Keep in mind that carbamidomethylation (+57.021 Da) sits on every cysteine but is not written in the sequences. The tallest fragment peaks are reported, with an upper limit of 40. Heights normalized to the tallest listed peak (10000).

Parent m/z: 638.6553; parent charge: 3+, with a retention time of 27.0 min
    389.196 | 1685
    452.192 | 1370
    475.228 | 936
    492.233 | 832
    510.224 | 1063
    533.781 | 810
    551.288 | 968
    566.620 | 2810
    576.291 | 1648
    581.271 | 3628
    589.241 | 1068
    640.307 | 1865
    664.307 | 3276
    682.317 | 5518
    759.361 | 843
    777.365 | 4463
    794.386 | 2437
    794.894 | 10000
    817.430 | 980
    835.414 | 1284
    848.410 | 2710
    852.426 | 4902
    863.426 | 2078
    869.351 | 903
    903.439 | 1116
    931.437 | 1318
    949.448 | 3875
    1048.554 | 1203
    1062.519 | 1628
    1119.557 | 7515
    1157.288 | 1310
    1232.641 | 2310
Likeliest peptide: HEGSVATIGITAHAQDHLG
Match confidence: secure
Could also be: none close
Molecular formula: C81H128N26O28 | Theoretical neutral mass: 1912.9391 Da | Cleavages seen: 11 of 18
Annotation:
    389.196 | 1685 b8-H2O++
    452.192 | 1370 HAQD internal
    475.228 | 936 y9++
    492.233 | 832 unknown
    510.224 | 1063 b5+
    533.781 | 810 b11++
    551.288 | 968 unknown
    566.620 | 2810 unknown
    576.291 | 1648 unknown
    581.271 | 3628 b6+
    589.241 | 1068 unknown
    640.307 | 1865 y6+
    664.307 | 3276 b7-H2O+
    682.317 | 5518 b7+
    759.361 | 843 y7-H2O+
    777.365 | 4463 y7+
    794.386 | 2437 unknown
    794.894 | 10000 b16++
    817.430 | 980 unknown
    835.414 | 1284 unknown
    848.410 | 2710 y8+
    852.426 | 4902 b9+
    863.426 | 2078 b17++
    869.351 | 903 unknown
    903.439 | 1116 unknown
    931.437 | 1318 y9-H2O+
    949.448 | 3875 y9+
    1048.554 | 1203 b11-H2O+
    1062.519 | 1628 y10+
    1119.557 | 7515 y11+
    1157.288 | 1310 unknown
    1232.641 | 2310 y12+

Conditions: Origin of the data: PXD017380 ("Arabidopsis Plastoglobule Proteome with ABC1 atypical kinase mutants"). This sample is of Arabidopsis thaliana origin. The sample: strain: Col-0; time: 2.5 weeks growth; medium: soil, 16 hour photoperiod. The digesting enzyme was trypsin. Acquisition instrument: Q Exactive.